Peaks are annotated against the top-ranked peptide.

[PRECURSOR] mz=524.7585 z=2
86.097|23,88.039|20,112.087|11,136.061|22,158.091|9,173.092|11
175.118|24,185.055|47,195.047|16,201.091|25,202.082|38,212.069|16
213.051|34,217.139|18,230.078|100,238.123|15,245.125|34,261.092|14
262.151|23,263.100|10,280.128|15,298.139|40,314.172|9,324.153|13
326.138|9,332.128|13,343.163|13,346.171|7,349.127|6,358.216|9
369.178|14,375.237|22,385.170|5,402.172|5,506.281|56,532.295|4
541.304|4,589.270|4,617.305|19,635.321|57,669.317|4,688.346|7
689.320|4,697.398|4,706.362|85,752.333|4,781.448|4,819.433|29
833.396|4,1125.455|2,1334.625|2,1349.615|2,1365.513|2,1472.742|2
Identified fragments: y1 = 175.118, y2 = 262.151, y3 = 375.237, y4 = 506.281, y5 = 635.321, y6 = 706.362, y7 = 819.433, b2 = 230.078, b3 = 343.163, y1-17 = 158.091, y2-17 = 245.125, y5-18 = 617.305, y6-18 = 688.346, y6-17 = 689.320, b2-18 = 212.069, b2-17 = 213.051, b3-17 = 326.138, a1 = 88.039, a2 = 202.082, internal-AE-28 = 173.092, internal-AE = 201.091, internal-EM = 261.092, internal-LAE = 314.172, internal-AEM = 332.128, imm. L/I = 86.097, imm. R-17 = 112.087
Best hit: DNLAEMISR
Conf.: 99%
Alternatives: none in contention
Mods: none; Mass error: +0.5 ppm; Matched intensity: 72%; Precursor neutral mass: 1047.502 Da

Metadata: Phosphoproteomic-style LC-MS/MS runs of what is probably Klebsiella pneumoniae, with peptides enriched by hydroxy acid-modified metal oxide chromatography (HAMMOC). Runs include enriched samples, a precipitate fraction and a magA-labelled sample set, each in duplicate. Proteolysis: trypsin.